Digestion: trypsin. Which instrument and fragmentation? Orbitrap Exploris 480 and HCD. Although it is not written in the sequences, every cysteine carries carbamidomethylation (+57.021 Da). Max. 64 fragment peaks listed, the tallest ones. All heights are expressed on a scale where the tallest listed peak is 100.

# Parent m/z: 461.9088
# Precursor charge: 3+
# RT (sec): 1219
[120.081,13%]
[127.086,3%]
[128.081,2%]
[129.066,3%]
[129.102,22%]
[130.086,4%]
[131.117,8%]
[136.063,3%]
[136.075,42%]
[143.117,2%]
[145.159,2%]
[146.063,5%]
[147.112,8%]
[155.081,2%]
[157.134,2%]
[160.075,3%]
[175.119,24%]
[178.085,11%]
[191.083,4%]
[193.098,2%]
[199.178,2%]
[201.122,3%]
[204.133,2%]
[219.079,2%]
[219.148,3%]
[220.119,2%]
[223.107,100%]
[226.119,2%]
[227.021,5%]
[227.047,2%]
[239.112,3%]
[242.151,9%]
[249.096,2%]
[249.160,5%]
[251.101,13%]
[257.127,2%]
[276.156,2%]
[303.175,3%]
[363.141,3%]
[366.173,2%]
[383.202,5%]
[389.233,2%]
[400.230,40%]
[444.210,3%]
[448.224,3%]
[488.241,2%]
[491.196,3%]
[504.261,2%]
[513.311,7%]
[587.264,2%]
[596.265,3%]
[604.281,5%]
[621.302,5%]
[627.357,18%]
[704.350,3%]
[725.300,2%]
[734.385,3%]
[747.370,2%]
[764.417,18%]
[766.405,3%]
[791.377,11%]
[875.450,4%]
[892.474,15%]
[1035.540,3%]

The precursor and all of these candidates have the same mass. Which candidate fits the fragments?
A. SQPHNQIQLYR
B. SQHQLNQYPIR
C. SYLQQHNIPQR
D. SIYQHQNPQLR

C, that is, SYLQQHNIPQR. Matches (b and y ions) = 1 for A, 1 for B, 8 for C and 5 for D.

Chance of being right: 0.99
Peak identities:
- 175.119: y1+ +R
- 303.175: y2+ +Q
- 400.230: y3+ +P
- 513.311: y4+ +I
- 627.357: y5+ +N
- 764.417: y6+ +H
- 892.474: y7+ +Q
- 251.101: b2+ +SY
- 383.202: y3-NH3+
- 875.450: y7-NH3+
- 223.107: a2+
- 226.119: internal PQ
- 242.151: internal LQ
- 136.075: immonium Y